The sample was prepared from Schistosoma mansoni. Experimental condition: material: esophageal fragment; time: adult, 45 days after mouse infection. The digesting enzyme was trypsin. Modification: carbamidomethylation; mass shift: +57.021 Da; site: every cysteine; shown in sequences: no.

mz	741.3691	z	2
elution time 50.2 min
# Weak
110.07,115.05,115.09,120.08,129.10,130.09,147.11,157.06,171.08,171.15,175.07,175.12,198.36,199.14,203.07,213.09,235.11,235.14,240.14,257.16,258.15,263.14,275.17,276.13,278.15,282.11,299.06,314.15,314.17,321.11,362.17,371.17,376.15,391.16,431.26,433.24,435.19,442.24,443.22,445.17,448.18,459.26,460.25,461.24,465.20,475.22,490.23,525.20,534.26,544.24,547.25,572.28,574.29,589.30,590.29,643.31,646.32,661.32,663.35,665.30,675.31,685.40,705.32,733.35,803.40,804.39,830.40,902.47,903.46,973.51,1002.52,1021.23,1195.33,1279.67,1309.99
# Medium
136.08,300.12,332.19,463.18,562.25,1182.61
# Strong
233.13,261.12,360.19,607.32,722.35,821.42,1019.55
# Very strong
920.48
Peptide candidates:
1. SDPYVVVDFQGQK 99%
Modified residues: none | Explained intensity: 90% | Backbone bonds with an ion: 11 of 12 | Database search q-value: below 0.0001 | Observed mass: 1480.724 Da | Order taken from the database: S1-D2
What each peak is: immonium F = 120.08, y1-18 = 129.10, y1-17 = 130.09, immonium Y = 136.08, y1 = 147.11, internal VV-28 = 171.15, a2 = 175.07, internal VV = 199.14, b2 = 203.07, internal DP = 213.09, internal PY-28 = 233.13, internal YV-28 = 235.14, y2-18 = 257.16, y2-17 = 258.15, internal PY = 261.12, internal YV = 263.14, y2 = 275.17, internal FQ = 276.13, b3-18 = 282.11, b3 = 300.12, internal QGQ = 314.15, internal VVD = 314.17, y3 = 332.19, internal PYV = 360.19, internal VDF = 362.17, internal DPY = 376.15, internal DFQ = 391.16, a4 = 435.19, y4-18 = 442.24, y4-17 = 443.22, b4-18 = 445.17, internal DFQG = 448.18, internal PYVV = 459.26, y4 = 460.25, b4 = 463.18, internal DPYV = 475.22, internal VDFQ = 490.23, a5 = 534.26, b5-18 = 544.24, b5 = 562.25, y5-17 = 590.29, y5 = 607.32, b6-18 = 643.31, b6 = 661.32, y6-17 = 705.32, y6 = 722.35, y7-18 = 803.40, y7-17 = 804.39, y7 = 821.42, y8-18 = 902.47, y8-17 = 903.46, y8 = 920.48, y9-17 = 1002.52, y9 = 1019.55, y10 = 1182.61, y11 = 1279.67